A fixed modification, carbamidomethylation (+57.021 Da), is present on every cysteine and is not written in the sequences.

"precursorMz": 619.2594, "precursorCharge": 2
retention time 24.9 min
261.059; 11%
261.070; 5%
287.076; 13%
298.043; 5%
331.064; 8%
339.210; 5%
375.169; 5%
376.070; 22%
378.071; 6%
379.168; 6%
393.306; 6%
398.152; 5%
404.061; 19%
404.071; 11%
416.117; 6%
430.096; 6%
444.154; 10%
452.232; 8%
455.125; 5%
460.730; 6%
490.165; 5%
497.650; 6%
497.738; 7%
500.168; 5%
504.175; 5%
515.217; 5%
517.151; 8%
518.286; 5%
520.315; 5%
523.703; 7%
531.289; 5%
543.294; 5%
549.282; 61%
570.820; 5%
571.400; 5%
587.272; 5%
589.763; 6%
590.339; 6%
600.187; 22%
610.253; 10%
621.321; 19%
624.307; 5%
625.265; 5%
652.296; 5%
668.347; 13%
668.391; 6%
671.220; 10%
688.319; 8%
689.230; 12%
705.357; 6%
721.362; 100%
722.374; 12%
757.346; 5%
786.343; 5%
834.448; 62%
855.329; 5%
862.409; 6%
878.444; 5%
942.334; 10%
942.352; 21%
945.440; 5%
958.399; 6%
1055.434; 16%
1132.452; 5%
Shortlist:
#1 Y(ph)CLTAPNYR - 0.99
Molecular formula: C51H77N14O18PS | Precursor mass error: +3.5 ppm | Stretches of unproven order: T4-A5, N7-R9
Matched peaks:
- 375.169: int(CLT)
- 376.070: a2
- 404.071: b2
- 452.232: y3
- 497.738: y8^2
- 517.151: b3
- 549.282: y4
- 600.187: b4-18
- 610.253: precursor-18^2
- 671.220: b5-18
- 689.230: b5
- 721.362: y6
- 834.448: y7

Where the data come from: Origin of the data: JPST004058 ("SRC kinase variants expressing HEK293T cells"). The sample derives from Homo sapiens. HEK293T cells expressing GFP-fused SRC kinase domain variants were compared with GFP-only control cells. Phosphopeptides were enriched and analysed by phosphoproteomics to study the effects of the variants. Conditions of this sample: strain: HEK293T; material: cell lysate; extract: TiO2 phosphopeptide enrichment. Digestion protease: trypsin.